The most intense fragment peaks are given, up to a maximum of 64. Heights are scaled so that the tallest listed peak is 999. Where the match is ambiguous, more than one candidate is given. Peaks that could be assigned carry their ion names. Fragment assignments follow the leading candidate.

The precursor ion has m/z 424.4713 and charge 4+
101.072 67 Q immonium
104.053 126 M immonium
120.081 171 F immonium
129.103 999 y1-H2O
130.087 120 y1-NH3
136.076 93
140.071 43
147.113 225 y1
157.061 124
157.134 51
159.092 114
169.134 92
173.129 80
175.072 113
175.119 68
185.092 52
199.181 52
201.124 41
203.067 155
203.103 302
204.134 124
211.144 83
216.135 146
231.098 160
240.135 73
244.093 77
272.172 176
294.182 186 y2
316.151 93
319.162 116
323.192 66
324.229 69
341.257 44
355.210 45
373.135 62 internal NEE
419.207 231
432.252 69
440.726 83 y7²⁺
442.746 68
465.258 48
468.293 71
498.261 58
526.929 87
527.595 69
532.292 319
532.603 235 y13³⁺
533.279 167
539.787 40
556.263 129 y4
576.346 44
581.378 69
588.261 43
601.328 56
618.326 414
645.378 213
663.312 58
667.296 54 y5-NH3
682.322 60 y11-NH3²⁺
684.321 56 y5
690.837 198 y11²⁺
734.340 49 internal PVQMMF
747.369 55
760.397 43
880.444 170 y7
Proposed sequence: VSKNEEKPVQMMFK - 99%
Calculated mass: 1693.8531 Da; Precursor error: +1.7 ppm; Explained intensity: 38%; Measured neutral mass: 1693.856 Da; Order taken from the database: S2-K3, N4-K7, P8-V9

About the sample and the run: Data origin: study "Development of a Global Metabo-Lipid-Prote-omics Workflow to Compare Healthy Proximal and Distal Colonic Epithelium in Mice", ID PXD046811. The analysed material came from Mus musculus. Sample details: genotype: wild type; health: healthy. enzyme=trypsin. Fragmentation: HCD; instrument: Q Exactive HF-X.